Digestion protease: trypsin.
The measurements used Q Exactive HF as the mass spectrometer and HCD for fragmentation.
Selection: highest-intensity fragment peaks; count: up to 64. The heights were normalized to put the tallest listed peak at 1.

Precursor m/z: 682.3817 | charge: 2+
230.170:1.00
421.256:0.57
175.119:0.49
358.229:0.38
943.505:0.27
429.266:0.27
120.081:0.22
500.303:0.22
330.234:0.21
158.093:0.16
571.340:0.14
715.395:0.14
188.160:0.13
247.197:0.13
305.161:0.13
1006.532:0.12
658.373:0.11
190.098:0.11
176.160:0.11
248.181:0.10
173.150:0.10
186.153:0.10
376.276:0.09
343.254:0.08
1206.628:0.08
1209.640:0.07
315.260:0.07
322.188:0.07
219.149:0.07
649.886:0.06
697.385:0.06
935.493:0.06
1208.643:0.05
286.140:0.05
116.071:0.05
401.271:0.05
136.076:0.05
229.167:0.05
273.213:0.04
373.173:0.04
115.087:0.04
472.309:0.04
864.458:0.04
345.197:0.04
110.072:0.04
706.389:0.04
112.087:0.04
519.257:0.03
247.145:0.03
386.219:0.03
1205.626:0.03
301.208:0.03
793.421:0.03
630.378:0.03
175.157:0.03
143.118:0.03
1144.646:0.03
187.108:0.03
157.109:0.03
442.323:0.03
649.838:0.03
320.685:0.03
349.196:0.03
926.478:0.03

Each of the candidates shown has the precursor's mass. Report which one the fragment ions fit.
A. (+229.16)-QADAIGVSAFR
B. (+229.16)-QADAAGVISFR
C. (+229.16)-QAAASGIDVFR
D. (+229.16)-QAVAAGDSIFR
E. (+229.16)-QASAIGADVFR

Option C.

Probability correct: 0.99
Identified fragments: 112.09 imm. R-NH3, 120.08 imm. F, 157.11 y1-H2O, 158.09 y1-NH3, 175.12 y1, 219.15 internal VF-CO, 230.17 cleaved tag, 247.15 internal VF, 286.14 internal GID, 305.16 y2-NH3, 322.19 y2, 330.23 a1, 358.23 b1, 373.17 internal SGID, 401.27 a2, 421.26 y3, 429.27 b2, 472.31 a3, 500.30 b3, 519.26 y4-NH3, 571.34 b4, 630.38 a5, 658.37 b5, 697.39 b6-H2O, 706.39 y6, 715.40 b6, 793.42 y7, 864.46 y8, 926.48 b8-NH3, 935.49 y9, 943.51 b8, 1006.53 y10